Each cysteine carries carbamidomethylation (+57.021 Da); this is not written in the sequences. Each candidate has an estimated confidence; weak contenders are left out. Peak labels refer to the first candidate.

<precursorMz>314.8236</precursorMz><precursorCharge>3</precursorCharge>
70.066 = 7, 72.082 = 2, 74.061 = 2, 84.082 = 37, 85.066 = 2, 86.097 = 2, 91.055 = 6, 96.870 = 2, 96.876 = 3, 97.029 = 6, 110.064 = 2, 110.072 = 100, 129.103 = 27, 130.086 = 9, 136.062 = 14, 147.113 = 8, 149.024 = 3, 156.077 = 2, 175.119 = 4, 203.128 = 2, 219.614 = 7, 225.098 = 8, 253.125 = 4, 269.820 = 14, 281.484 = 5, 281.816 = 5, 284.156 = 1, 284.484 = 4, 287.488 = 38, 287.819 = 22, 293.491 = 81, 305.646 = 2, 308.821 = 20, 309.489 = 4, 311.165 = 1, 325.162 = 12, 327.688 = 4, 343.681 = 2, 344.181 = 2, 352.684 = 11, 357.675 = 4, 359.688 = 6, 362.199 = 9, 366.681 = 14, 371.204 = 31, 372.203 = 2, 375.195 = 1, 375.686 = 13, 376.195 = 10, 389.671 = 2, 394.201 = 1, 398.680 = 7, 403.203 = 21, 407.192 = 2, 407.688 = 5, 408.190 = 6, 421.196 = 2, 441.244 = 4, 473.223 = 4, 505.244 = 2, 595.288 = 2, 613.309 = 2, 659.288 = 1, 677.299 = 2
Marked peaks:
147.113  y1 +K
74.061  y1++
408.190  y4 +GGM(ox)
505.244  y5 +P
253.125  y5++
359.688  y7++ +GR
403.203  y8++ +S
225.098  b2 +HS
219.614  b4++ +GR
325.162  b7++ +PGG
398.680  b8++ +M(ox)
129.103  y1-H2O
130.086  y1-NH3
441.244  y5-CH4SO
327.688  y7-CH4SO++
371.204  y8-CH4SO++
394.201  y8-H2O++
421.196  b4-NH3
389.671  b8-H2O++
293.491  prec-CH4SO+++
308.821  prec-H2O+++
70.066  P immonium
84.082  K-NH3 immonium
110.072  H immonium
Proposed peptides:
  HSGRPGGM(ox)K [0.99]
Elemental formula: C37H63N15O12S | Theoretical neutral mass: 941.4501 Da | Precursor mass error: -1.2 ppm | Matched intensity: 64% | Bond coverage: 6 of 8 | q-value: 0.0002 | Measured neutral mass: 941.449 Da | Residues whose order the peaks leave open: G3-R4

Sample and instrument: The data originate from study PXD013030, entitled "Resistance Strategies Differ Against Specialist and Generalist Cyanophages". Sample details: organism: Synechococcus; treatment: cyanophage infection. Enzyme used for proteolysis: trypsin. Fragment spectra were generated by HCD and measured on Q Exactive.